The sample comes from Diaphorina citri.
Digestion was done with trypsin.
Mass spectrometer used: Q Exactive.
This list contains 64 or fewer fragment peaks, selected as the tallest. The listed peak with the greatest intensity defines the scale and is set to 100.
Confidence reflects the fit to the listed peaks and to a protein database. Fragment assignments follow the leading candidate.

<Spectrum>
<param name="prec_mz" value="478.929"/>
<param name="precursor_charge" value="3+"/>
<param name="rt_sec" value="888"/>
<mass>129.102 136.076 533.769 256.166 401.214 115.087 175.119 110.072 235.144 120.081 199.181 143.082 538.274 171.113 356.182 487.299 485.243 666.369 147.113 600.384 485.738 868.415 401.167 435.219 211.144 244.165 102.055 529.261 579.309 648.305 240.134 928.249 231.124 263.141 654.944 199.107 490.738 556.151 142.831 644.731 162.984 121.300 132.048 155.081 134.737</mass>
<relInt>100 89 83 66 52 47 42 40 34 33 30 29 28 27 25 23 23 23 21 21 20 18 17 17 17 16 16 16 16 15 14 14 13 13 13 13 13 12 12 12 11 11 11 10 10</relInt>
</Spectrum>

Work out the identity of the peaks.
immonium E	102.055
immonium H	110.072
a2	115.087
b2	143.082
y1	175.119
b3	256.166
int PTSD	401.167
y3	401.214
y8++	485.243
int PTSDK	529.261
y9++	533.769
y4	538.274
y5	666.369

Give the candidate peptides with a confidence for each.
AALLPTSDKHPER [99%]